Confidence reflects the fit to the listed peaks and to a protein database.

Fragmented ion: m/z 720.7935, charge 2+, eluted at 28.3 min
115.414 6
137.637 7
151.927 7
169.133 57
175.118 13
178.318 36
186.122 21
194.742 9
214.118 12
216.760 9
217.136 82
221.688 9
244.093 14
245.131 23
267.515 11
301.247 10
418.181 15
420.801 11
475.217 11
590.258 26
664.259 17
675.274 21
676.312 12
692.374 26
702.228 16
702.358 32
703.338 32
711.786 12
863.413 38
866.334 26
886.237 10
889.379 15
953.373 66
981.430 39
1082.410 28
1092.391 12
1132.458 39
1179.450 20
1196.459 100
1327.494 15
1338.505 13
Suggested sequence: LMNESM[Oxidation]ESC[Nethylmaleimide]QK, probability 0.99
PTMs: oxidation on M6 and N-ethylmaleimide on C9; Formula: C56H93N15O23S3; Calculated monoisotopic mass: 1439.5731 Da; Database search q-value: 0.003; Precursor neutral mass: 1439.572 Da
Assignments:
- a_2, 217.136
- internal NE, 244.093
- b_2, 245.131
- y_4, 590.258
- y_10^2, 664.259
- precursor-H2O^2, 711.786
- y_6, 866.334
- y_7, 953.373
- y_8, 1082.410
- y_9-CH4SO, 1132.458
- y_9-NH3, 1179.450
- y_9, 1196.459
- y_10, 1327.494

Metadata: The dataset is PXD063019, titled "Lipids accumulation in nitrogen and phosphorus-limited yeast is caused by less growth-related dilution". Species listed for the study: Yarrowia lipolytica and Rhodotorula toruloides. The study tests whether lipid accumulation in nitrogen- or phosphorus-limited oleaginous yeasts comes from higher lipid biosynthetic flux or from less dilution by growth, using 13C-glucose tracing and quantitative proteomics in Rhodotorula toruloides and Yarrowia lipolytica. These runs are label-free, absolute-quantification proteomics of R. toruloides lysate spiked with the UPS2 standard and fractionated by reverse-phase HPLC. Cleavage enzyme: trypsin. MS/MS fragmentation: HCD.